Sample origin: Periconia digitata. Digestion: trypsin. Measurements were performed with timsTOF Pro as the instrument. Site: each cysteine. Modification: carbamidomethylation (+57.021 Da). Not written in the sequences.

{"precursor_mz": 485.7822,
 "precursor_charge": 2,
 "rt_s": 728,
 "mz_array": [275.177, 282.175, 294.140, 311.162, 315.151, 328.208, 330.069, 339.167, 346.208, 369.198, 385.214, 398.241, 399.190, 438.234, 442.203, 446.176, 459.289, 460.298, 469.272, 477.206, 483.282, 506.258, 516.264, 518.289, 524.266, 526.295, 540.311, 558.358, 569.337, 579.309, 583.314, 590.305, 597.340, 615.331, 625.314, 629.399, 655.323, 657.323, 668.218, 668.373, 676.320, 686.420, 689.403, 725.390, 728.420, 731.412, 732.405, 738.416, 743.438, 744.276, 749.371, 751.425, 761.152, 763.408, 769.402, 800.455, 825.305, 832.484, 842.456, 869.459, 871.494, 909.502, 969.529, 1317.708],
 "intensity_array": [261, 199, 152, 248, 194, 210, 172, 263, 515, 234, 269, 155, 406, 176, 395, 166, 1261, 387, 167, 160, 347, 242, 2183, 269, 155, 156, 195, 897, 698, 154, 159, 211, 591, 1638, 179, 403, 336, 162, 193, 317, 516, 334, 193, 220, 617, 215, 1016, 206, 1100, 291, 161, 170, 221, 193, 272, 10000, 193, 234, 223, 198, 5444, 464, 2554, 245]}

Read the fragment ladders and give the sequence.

Precursor neutral mass is 969.550 Da (m/z 485.7822, charge state 2+).

y ions: C-terminus first, starting mass water plus a proton (19.018):
y? 346.208: +327.190 = an open gap
y? 459.289: +113.081 = L/I
y? 558.358: +99.069 = V
y? 629.399: +71.041 = A
y? 686.420: +57.021 = G
y? 743.438: +57.018 = G
y? 800.455: +57.017 = G
y? 871.494: +71.039 = A
Spacing between the final y ion and MH+: 99.06 = V

From these steps alone: VAGGGAVL<gap 327.190>. I and L are not distinguished.

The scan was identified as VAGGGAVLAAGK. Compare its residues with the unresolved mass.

AAGK weighs 327.191, for the gap of 327.190.
The peptide's calculated mass is 969.561 Da.

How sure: 99%
Peak labels: {"346.208": "y4", "459.289": "y5", "558.358": "y6", "629.399": "y7", "686.420": "y8", "743.438": "y9", "800.455": "y10", "871.494": "y11"}
Apparently also in the isolation window: ENIVFGHR, 2+, precursor 486.25. Ions: y3 369.198, y4 516.264, y5 615.331, y6 728.420, y7 842.456